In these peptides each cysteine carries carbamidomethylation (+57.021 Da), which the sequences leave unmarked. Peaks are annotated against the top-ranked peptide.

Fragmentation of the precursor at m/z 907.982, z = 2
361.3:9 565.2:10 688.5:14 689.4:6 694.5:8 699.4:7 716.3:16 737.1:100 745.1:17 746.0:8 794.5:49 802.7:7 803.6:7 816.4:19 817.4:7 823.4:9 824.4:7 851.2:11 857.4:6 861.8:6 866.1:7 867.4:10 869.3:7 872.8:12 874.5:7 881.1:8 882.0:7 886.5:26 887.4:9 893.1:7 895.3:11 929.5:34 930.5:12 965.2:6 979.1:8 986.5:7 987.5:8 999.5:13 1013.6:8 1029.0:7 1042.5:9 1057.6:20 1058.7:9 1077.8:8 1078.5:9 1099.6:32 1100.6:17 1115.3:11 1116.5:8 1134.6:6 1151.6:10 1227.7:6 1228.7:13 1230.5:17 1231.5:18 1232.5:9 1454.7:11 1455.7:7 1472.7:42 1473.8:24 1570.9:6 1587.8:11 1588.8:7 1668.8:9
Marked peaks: 361.3 = y3 +DVK, 816.4 = y7, 929.5 = y8 +I, 1042.5 = y9 +I, 1099.6 = y10 +G, 1228.7 = y11 +E, 1472.7 = y13 +PF, 737.1 = y13 2+, 1587.8 = y14 +D, 794.5 = y14 2+, 851.2 = y15 2+ +L, 716.3 = b6, 886.5 = b8 +GI, 999.5 = b9 +I, 1454.7 = b13, 1668.8 = b15 +DV, 1570.9 = y14-NH3, 699.4 = b6-NH3, 869.3 = b8-NH3, 688.5 = y6 or y12 2+, 817.4 = y7 13C, 887.4 = b8 13C, 930.5 = y8 13C, 1100.6 = y10 13C, 1473.8 = y13 13C, 1588.8 = y14 13C
Proposed peptides:
1. NLDPFEGIIQDIVDVK [0.99]
Elemental formula: C82H131N19O27; Neutral mass: 1813.949 Da

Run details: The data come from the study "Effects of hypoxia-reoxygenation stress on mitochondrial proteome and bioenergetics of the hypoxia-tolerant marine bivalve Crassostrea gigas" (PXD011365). The specimen is from Magallana gigas. Recorded for this sample: material: gill mitochondria; extract: phosphoprotein-enriched mitochondrial proteins. The digestion used trypsin. Frag. method: CID. MS2 resolution: low (0.5 m/z tolerance).